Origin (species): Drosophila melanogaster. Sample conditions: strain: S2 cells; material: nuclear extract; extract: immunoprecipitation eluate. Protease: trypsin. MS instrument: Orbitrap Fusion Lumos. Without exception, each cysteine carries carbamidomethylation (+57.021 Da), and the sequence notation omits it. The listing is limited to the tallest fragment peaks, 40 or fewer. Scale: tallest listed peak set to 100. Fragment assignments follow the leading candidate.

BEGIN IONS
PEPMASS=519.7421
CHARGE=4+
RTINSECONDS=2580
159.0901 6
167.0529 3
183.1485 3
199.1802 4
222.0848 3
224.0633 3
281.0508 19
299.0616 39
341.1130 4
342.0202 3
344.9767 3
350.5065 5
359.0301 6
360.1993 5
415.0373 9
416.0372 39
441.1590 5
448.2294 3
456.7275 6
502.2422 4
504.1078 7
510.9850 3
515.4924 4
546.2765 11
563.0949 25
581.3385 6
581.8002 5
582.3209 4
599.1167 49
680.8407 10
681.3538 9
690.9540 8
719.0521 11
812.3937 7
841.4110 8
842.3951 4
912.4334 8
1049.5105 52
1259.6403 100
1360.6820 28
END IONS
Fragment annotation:
immonium W	159.0901
b3-NH3	341.1130
y9 3+	350.5065
y3	360.1993
y8 2+	456.7275
prec-NH3 4+	515.4924
y4	546.2765
y10 2+	581.8002
y12 2+	680.8407
y7	841.4110
y8	912.4334
y9	1049.5105
y11	1259.6403
y12	1360.6820
Assignment: QDNDGWTPLHAASHWGQR
Confidence in the match: probable, 90%
Modifications: none; Formula: C90H126N30O28; Calculated monoisotopic mass: 2074.9358 Da; Mass error: +1.7 ppm; Bonds covered: 8 of 17; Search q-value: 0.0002; Protein's organism: Drosophila melanogaster; Observed mass: 2074.939 Da; Order not fixed by the main ion series: Q1-W6, A12-H14, G16-R18